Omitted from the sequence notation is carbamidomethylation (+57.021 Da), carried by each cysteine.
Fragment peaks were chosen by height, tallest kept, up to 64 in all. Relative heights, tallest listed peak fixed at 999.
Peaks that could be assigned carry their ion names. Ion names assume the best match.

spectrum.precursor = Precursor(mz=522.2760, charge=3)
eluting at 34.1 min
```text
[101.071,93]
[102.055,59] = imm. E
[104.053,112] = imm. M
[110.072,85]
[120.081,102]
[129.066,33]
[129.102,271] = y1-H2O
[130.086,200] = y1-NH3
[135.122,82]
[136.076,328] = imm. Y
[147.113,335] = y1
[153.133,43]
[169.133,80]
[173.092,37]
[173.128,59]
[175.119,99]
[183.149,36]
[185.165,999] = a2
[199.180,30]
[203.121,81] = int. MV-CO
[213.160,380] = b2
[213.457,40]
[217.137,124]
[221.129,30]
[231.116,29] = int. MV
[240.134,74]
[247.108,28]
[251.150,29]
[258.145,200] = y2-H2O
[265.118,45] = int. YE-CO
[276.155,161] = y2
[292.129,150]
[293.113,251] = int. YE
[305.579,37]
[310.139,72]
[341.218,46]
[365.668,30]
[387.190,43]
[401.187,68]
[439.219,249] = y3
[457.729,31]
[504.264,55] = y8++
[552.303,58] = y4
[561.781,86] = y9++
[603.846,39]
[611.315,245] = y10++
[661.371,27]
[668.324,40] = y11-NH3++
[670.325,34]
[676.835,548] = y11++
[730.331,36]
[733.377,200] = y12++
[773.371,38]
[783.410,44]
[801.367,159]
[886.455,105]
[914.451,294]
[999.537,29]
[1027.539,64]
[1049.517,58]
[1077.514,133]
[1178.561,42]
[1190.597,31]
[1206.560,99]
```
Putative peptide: VLMVDRNNAIYEK [near certain]
PTMs: none | Molecular formula: C68H113N19O21S | Theoretical neutral mass: 1563.8079 Da | Error: -1.1 ppm | Share of listed intensity explained: 64% | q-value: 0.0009 | From protein: Transforming growth factor beta-1 proprotein (Tgfb1, P04202) | Residues: 111-123 | Protein's organism: Mus musculus | Residues whose order the peaks leave open: R6-A9

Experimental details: Species sampled: Mus musculus. Sample conditions: treatment: pulsed SILAC heavy lysine diet. Cleaved with trypsin. Fragmentation was carried out by HCD.